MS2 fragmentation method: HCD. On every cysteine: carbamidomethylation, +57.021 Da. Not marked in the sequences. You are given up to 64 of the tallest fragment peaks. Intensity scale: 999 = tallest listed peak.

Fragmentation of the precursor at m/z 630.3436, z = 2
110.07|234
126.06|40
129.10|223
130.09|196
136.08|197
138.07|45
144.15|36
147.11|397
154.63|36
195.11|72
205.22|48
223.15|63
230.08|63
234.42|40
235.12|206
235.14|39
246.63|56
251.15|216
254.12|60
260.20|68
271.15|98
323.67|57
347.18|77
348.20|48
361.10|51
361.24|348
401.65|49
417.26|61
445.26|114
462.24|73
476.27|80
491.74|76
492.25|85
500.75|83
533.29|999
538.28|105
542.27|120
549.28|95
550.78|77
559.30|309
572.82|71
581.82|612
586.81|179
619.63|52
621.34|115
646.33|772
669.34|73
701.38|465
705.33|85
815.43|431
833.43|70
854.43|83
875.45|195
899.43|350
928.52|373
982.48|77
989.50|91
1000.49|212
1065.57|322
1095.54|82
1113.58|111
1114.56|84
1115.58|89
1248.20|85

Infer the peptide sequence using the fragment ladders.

The precursor has m/z 630.3436 and charge 2+, which gives a neutral mass of 1258.673 Da.

Reading from the C-terminal end, the y series starts at water plus a proton (19.018):
y1 147.11: +128.09 = K
y2 260.20: +113.09 = L/I
y3 361.24: +101.04 = T
y4 476.27: +115.03 = D
y6 701.38: +225.11 = possibly P + Q
y7 815.43: +114.05 = N
y8 928.52: +113.09 = L/I
y9 1065.57: +137.05 = H
Step from the last y ion to MH+: 194.11 = tentatively P + P

b fragments, read from the N-terminus, starting with one proton (1.007):
b2 195.11: +194.10 = tentatively P + P
b4 445.26: +250.15 = possibly H + L/I
b5 559.30: +114.04 = N
b(n) 899.43: +340.13 = an unresolved gap
b(n) 1000.49: +101.06 = T
b(n) 1113.58: +113.09 = L/I
MH+ minus water minus the last b ion: 128.09 = K

Partial sequence: <gap 194.10>HLN<gap 225.11>DTLK. L = Leu or Ile.

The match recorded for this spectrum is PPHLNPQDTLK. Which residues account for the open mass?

PP accounts for the 194.10 gap (calc. 194.106).
PQ accounts for the 225.11 gap (calc. 225.111).
Whole peptide: calculated 1258.667 Da, measured 1258.673.

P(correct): 99%
Peaks accounted for:
147.11,y1 +K
260.20,y2 +L
361.24,y3 +T
476.27,y4 +D
701.38,y6 +PQ
815.43,y7 +N
928.52,y8 +L
1065.57,y9 +H
533.29,y9^2+
581.82,y10^2+ +P
195.11,b2 +PP
445.26,b4 +HL
559.30,b5 +N
899.43,b8 +PQD
1000.49,b9 +T
500.75,b9^2+
1113.58,b10 +L
129.10,y1-H2O
130.09,y1-NH3
572.82,y10-H2O^2+
542.27,b5-NH3
271.15,b5-H2O^2+
982.48,b9-H2O
491.74,b9-H2O^2+
1095.54,b10-H2O
417.26,a4
621.34,prec-H2O^2+
223.15,HL-CO internal
235.12,PH internal
251.15,HL internal
348.20,PHL internal
462.24,PHLN internal
110.07,imm. H